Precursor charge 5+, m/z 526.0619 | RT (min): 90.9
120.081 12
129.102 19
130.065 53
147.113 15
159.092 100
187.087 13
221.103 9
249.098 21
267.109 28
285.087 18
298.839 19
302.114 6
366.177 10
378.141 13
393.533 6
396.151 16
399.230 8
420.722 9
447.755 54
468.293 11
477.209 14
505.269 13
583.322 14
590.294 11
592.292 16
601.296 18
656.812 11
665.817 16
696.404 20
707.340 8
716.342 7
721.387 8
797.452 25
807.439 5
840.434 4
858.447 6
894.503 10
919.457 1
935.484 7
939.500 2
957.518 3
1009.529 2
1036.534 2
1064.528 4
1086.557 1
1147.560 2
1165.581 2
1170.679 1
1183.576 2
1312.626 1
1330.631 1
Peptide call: EHEVLIHVEDETWDPTLDHLAK
Probability correct: 0.99
Modifications: none
Theoretical neutral mass: 2625.2711 Da
Share of listed intensity explained: 79%
Species: Homo sapiens
Precursor neutral mass: 2625.273 Da
Order not fixed by the main ion series: E1-H2, V4-I6, H19-A21
Fragment ions:
ion	m/z
y1-18	129.102
y1	147.113
immonium W	159.092
b2-18	249.098
b2	267.109
y8(3+)	298.839
internal-WD	302.114
internal-HEV	366.177
b3-18	378.141
b3	396.151
y7(2+)	399.230
b7-18(2+)	420.722
y8(2+)	447.755
y4	468.293
b4-18	477.209
y9(2+)	505.269
y5	583.322
b10-18(2+)	592.292
b10(2+)	601.296
b11-18(2+)	656.812
b11(2+)	665.817
y6	696.404
b12-18(2+)	707.340
b12(2+)	716.342
b6	721.387
y7	797.452
b7-18	840.434
b7	858.447
y8	894.503
b8-18	939.500
b8	957.518
y9	1009.529
b9	1086.557
b10-18	1183.576
b11-18	1312.626
b11	1330.631

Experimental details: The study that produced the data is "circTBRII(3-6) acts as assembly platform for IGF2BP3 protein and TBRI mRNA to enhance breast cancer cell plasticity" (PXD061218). Origin (species): Homo sapiens. Recorded for this sample: strain: MDA-MB-231; material: cell lysate; extract: RNA pull-down with biotinylated antisense probe, on-bead tryptic digest. Proteolysis: trypsin. MS/MS on Orbitrap Exploris 480, fragmentation by HCD.